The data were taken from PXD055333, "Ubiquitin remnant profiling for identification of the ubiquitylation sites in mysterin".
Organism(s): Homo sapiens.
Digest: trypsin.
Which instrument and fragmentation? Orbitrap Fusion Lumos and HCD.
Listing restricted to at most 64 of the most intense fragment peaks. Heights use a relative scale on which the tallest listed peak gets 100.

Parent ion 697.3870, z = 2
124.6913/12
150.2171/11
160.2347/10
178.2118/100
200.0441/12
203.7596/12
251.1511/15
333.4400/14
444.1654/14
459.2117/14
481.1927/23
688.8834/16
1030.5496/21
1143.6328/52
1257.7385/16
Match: HLIGK[+114.0429]SGANINR
Confidence: toss-up
Other possibilities: none
Observed mass: 1392.759 Da
Labelled peaks:
  251.1511 b2
  688.8834 precursor-NH3++
  1030.5496 y9
  1143.6328 y10